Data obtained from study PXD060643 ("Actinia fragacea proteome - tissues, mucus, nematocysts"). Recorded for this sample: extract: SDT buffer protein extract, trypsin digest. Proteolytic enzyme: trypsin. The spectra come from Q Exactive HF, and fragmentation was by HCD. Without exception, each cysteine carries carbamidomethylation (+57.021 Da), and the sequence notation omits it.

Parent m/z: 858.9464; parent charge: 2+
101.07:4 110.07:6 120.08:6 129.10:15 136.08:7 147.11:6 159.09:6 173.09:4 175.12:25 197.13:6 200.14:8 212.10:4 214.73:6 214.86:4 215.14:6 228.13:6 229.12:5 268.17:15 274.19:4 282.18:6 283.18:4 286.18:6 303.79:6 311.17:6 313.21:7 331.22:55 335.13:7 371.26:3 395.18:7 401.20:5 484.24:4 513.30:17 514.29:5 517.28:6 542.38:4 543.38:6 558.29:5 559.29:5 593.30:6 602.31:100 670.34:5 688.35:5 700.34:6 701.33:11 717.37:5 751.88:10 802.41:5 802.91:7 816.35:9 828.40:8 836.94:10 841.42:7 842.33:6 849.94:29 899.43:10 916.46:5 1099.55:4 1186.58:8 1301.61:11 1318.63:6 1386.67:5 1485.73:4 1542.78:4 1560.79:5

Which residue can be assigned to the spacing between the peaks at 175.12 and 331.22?
Spacing 156.10 -> arginine (R), residue mass 156.10.

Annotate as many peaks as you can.
immonium Q at 101.07 | int(TA) at 173.09 | y1 at 175.12 | b2-H2O at 197.13 | b2 at 215.14 | int(LD) at 229.12 | b3-H2O at 268.17 | b3 at 286.18 | y2-H2O at 313.21 | y2 at 331.22 | int(TALD) at 401.20 | b5 at 514.29 | y4 at 517.28 | y11-H2O(2+) at 593.30 | y11(2+) at 602.31 | b7-H2O at 670.34 | b7 at 688.35 | y6-NH3 at 700.34 | y6 at 717.37 | y14(2+) at 751.88 | y15(2+) at 802.41 | y15(2+)+i at 802.91 | y7-NH3 at 828.40 | parent-H2O(2+) at 849.94 | y8-NH3 at 899.43 | y8 at 916.46 | y10-NH3 at 1099.55 | y11-NH3 at 1186.58 | y12-NH3 at 1301.61 | y12 at 1318.63 | b14 at 1386.67 | y14-NH3 at 1485.73 | b15 at 1542.78

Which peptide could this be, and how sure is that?
1. ITALDSSLAQAEADRR: 0.99

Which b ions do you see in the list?
b2, b3, b5, b7, b14 and b15.

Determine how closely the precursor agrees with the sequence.
Using the theoretical m/z of 858.9474, one obtains an error of -1.2 ppm.